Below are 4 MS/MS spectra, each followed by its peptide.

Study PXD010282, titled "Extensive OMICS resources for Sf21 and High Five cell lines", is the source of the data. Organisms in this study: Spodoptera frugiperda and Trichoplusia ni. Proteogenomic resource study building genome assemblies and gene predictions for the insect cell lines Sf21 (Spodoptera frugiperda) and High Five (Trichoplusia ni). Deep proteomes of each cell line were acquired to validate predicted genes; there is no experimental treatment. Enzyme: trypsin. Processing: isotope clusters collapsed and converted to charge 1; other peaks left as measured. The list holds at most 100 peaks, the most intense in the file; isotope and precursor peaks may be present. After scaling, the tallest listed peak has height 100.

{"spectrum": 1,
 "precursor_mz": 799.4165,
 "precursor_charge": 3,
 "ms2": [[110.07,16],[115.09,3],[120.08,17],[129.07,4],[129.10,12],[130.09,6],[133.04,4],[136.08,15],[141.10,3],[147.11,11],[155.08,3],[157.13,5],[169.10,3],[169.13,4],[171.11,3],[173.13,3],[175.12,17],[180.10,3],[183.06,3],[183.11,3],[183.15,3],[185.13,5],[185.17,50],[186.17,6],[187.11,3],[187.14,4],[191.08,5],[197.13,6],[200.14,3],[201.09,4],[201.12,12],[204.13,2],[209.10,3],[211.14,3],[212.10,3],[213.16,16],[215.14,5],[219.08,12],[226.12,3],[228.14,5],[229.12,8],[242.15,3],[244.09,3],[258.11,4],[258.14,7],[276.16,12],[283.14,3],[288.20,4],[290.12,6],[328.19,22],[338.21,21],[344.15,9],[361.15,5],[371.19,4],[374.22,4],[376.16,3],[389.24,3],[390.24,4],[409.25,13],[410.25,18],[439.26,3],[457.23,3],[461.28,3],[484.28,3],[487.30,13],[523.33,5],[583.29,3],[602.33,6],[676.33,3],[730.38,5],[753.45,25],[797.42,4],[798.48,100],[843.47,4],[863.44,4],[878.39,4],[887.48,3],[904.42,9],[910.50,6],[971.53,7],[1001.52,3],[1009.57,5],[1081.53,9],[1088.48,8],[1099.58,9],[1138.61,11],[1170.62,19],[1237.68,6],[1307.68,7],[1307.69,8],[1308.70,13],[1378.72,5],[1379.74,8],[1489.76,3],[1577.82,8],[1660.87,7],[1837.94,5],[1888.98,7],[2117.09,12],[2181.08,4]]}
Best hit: LVDLDLM[+15.9949]AQAHAQQLQDLAQR with an M+3 precursor (secure, 99%)
Peaks accounted for: 110.07 imm H, 175.12 y1, 185.17 a2, 186.17 a2 iso1, 213.16 b2, 328.19 b3, 344.15 internal-DLD, 374.22 y3, 376.16 internal-DLM[+15.9949], 457.23 internal-DLDL, 487.30 y4, 602.33 y5, 730.38 y6, 843.47 y7, 971.53 y8, 1001.52 b18-H2O++, 1099.58 y9, 1170.62 y10, 1307.68 y11, 1378.72 y12, 1489.76 y13-NH3, 1577.82 y14, 1660.87 y15-CH4SO, 1837.94 y16, 1888.98 y17-CH4SO, 2117.09 y19-CH4SO, 2181.08 y19

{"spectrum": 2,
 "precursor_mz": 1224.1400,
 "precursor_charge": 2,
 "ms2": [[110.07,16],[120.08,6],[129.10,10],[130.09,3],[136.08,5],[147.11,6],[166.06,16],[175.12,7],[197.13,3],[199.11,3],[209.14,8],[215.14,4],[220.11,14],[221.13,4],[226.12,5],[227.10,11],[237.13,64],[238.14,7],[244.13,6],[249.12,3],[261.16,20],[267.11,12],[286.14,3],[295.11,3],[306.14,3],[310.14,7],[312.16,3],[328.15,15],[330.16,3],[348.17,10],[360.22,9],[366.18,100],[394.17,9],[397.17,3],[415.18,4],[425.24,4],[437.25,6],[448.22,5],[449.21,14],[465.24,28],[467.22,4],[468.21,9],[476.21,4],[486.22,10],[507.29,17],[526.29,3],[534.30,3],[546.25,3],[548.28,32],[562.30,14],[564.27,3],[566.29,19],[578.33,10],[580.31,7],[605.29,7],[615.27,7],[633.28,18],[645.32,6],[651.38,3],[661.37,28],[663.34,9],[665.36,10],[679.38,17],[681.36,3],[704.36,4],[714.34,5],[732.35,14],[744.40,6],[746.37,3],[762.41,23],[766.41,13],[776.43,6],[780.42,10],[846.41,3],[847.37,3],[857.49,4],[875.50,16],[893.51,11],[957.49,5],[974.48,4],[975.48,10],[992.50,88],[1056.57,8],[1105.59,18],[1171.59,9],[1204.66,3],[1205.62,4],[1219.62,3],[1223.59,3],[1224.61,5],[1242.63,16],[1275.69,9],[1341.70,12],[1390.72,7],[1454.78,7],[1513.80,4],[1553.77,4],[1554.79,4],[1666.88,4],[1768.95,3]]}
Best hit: VHEVTITLYDAVIPETSAFVNK with an M+1 precursor (probable, 90%)
Peaks accounted for: 110.07 imm H, 120.08 imm F, 129.10 y1-H2O, 130.09 y1-NH3, 136.08 imm Y, 147.11 y1, 197.13 internal-TI-H2O, 199.11 internal-PE-CO, 209.14 a2, 215.14 internal-TI, 227.10 internal-PE, 237.13 b2, 238.14 b2 iso1, 244.13 y2-NH3, 261.16 y2, 267.11 internal-HE, 286.14 internal-DAV, 306.14 internal-SAF, 310.14 internal-PET-H2O, 312.16 internal-EVT-H2O, 328.15 internal-PET, 330.16 internal-EVT, 348.17 b3-H2O, 360.22 y3, 366.18 b3, 415.18 internal-PETS, 437.25 a4, 465.24 b4, 467.22 internal-HEVT, 486.22 internal-PETSA, 507.29 y4, 548.28 b5-H2O, 566.29 b5, 578.33 y5, 633.28 internal-PETSAF, 651.38 a6, 661.37 b6-H2O, 665.36 y6, 679.38 b6, 762.41 b7-H2O, 766.41 y7, 776.43 b14++, 780.42 b7, 875.50 b8-H2O, 893.51 b8, 975.48 y9-NH3, 992.50 y9, 1056.57 b9, 1105.59 y10, 1171.59 b10, 1204.66 y11, 1242.63 b11, 1275.69 y12, 1341.70 b12, 1390.72 y13, 1454.78 b13, 1553.77 y14, 1666.88 y15

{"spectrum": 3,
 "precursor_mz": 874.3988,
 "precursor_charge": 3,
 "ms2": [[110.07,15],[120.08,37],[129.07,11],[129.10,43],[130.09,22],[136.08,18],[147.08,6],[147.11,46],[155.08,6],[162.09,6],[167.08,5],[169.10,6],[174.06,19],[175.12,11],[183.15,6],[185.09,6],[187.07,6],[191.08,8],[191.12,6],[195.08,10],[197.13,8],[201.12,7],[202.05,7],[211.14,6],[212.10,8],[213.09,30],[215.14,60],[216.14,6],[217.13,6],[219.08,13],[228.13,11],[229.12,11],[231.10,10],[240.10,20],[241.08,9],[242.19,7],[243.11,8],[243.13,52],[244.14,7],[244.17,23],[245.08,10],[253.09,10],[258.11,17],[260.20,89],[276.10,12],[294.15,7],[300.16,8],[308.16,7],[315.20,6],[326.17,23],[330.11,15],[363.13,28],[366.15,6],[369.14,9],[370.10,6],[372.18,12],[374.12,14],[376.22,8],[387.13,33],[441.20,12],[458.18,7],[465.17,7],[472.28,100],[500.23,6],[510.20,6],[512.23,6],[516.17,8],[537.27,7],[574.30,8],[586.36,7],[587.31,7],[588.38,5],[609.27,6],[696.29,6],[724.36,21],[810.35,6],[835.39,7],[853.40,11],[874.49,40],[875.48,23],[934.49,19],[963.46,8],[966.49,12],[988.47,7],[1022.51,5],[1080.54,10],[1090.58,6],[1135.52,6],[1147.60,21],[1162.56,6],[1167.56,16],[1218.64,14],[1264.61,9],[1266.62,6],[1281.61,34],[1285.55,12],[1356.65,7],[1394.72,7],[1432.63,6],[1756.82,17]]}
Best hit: LEEQM[+15.9949]AFSGW[+31.9898]INSNLEHDPDLK (probable, 85%) / something else (outside chance, 15%)
Peaks accounted for: 110.07 imm H, 120.08 imm F, 129.10 y1-H2O, 130.09 y1-NH3, 147.11 y1, 185.09 internal-DP-CO, 191.08 internal-M[+15.9949]A-CO, 201.12 internal-DL-CO, 213.09 internal-DP, 215.14 a2, 216.14 a2 iso1, 219.08 internal-M[+15.9949]A, 228.13 internal-IN, 229.12 internal-DL, 240.10 internal-EQ-H2O, 242.19 y2-H2O, 243.13 b2, 244.14 b2 iso1, 253.09 internal-HD, 258.11 internal-EQ, 260.20 y2, 276.10 internal-QM[+15.9949], 326.17 internal-PDL, 363.13 internal-SGW[+31.9898], 366.15 internal-M[+15.9949]AF, 372.18 b3, 465.17 internal-HDPD, 472.28 y4, 500.23 b4, 510.20 internal-FSGW[+31.9898], 587.31 y5, 724.36 y6, 835.39 y14++, 853.40 y7, 966.49 y8, 1080.54 y9, 1167.56 y10, 1281.61 y11, 1756.82 y15

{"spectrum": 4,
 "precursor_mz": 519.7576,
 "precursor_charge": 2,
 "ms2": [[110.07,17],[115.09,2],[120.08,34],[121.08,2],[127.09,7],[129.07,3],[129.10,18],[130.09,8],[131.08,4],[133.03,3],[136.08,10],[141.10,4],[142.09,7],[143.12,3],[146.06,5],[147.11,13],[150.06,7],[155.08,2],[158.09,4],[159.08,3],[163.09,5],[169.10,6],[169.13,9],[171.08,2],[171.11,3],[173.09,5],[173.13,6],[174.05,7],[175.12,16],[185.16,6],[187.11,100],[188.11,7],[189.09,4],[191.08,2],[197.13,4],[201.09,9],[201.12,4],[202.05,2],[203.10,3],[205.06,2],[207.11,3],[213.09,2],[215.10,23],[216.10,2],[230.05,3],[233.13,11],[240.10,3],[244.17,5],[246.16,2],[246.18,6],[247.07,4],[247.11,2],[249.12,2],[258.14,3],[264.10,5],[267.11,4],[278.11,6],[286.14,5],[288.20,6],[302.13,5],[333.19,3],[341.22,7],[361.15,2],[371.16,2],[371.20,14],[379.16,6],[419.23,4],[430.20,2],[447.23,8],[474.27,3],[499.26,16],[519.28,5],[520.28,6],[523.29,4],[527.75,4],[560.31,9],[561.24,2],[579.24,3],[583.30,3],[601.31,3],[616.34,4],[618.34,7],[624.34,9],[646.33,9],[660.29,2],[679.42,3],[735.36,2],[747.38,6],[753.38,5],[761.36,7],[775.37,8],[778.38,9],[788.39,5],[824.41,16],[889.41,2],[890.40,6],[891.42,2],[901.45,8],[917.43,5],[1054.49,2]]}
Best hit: DVAETSW[+3.9949]VK (probable, 90%)
Peaks accounted for: 129.10 y1-H2O, 130.09 y1-NH3, 147.11 y1, 187.11 a2, 188.11 a2 iso1, 215.10 b2, 216.10 b2 iso1, 246.18 y2, 258.14 a3, 286.14 b3, 302.13 internal-AET, 361.15 internal-TSW[+3.9949]-H2O, 379.16 internal-TSW[+3.9949], 419.23 y3-NH3, 523.29 y4, 624.34 y5, 735.36 y6-H2O, 753.38 y6, 824.41 y7